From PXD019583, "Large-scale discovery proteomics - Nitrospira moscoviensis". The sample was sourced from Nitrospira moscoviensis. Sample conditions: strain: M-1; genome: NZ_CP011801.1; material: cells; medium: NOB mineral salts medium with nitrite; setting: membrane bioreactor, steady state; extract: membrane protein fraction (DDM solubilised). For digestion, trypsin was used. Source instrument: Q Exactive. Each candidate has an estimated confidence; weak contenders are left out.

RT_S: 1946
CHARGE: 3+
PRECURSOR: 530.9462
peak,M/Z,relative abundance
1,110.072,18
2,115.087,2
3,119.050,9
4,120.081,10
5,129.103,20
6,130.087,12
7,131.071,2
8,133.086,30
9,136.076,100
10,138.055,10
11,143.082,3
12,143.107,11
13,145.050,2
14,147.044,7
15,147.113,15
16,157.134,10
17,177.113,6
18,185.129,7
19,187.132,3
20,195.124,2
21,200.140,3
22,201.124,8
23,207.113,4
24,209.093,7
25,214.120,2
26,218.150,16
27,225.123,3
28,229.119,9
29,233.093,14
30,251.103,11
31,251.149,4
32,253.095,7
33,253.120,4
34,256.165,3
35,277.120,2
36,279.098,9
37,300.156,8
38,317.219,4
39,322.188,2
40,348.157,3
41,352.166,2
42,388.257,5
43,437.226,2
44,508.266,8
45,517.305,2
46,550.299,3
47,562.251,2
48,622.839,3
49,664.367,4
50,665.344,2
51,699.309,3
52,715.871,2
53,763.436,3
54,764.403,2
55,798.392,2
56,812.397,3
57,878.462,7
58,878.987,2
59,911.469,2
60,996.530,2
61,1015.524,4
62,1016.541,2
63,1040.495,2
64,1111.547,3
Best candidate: YDLALHDVFEAVAK 99%
Mods: none | Formula: C74H111N17O22 | Theoretical neutral mass: 1589.8090 Da | Precursor error: +4.9 ppm | Explained intensity: 65% | Backbone bonds with an ion: 9 of 13 | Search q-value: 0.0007 | Organism: Nitrospira moscoviensis
Explained peaks: 147.113 (y1), 218.150 (y2), 317.219 (y3), 388.257 (y4), 664.367 (y6), 763.436 (y7), 878.462 (y8), 1015.524 (y9), 508.266 (y9++), 279.098 (b2), 129.103 (y1-H2O), 130.087 (y1-NH3), 200.140 (y2-H2O), 201.124 (y2-NH3), 251.103 (a2), 157.134 (int. LA-CO), 185.129 (int. LA), 229.119 (int. DL), 251.149 (int. LH), 253.095 (int. HD), 277.120 (int. FE), 300.156 (int. DLA), 322.188 (int. ALH), 348.157 (int. FEA), 110.072 (immonium H), 120.081 (immonium F), 136.076 (immonium Y)